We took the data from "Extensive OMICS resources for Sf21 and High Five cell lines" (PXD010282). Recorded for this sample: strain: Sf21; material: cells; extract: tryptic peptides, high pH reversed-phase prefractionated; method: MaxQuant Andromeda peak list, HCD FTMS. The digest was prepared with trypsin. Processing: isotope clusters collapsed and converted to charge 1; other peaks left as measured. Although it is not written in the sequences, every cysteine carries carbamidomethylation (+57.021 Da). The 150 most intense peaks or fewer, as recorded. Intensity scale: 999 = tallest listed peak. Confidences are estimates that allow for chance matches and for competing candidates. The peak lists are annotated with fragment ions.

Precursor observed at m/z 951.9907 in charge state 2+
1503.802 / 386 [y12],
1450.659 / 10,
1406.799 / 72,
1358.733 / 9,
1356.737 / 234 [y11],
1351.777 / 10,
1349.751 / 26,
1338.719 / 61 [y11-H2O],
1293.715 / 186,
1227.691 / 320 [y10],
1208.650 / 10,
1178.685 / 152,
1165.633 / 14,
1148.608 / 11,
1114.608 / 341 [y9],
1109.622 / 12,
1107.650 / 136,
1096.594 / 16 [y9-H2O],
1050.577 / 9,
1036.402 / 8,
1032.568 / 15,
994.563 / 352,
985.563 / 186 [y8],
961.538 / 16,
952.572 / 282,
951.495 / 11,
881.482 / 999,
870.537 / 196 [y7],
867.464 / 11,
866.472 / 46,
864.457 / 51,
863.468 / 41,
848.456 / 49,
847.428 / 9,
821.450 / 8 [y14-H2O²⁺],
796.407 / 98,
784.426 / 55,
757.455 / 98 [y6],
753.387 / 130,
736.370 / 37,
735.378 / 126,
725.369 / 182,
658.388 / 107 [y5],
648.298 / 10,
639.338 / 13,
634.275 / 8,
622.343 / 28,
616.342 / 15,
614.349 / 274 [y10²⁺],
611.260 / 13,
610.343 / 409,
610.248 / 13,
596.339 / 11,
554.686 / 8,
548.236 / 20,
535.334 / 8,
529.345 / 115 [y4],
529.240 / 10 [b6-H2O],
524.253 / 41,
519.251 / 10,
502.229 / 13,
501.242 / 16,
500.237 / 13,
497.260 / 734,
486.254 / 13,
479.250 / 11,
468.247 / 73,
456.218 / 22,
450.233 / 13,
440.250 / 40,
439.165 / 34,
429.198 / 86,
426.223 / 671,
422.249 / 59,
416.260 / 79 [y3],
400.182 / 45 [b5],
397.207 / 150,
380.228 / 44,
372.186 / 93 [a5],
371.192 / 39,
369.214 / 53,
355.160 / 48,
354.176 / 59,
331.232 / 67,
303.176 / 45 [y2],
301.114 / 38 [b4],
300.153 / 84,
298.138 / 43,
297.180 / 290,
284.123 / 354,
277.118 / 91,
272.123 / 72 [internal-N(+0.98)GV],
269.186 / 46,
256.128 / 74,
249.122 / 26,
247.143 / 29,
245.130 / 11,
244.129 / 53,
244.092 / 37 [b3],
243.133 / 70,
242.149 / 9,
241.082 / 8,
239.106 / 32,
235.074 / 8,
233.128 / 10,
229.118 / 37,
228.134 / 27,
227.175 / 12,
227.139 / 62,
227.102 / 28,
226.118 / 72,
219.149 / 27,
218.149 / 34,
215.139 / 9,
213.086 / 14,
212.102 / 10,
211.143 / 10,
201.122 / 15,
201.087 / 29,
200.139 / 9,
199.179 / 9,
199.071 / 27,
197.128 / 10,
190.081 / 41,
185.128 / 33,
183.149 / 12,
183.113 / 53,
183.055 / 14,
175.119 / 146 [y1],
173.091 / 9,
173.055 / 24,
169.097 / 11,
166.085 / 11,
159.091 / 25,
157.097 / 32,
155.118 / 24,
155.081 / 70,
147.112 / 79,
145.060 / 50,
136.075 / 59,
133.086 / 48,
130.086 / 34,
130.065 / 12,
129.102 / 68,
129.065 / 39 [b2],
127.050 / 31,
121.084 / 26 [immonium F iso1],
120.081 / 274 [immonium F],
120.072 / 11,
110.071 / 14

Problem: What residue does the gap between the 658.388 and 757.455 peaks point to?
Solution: The two peaks differ by 99.067; this matches valine (V), residue mass 99.068.

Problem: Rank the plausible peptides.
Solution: GAN(+0.98)GVFEIEDLVELLQR - 98%

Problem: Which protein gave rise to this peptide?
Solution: Mitochondrial assembly of ribosomal large subunit protein 1 (LOC118273670, A0A9R0END3, Spodoptera frugiperda), residues 96 to 112 (other genes whose proteins hold it: 1).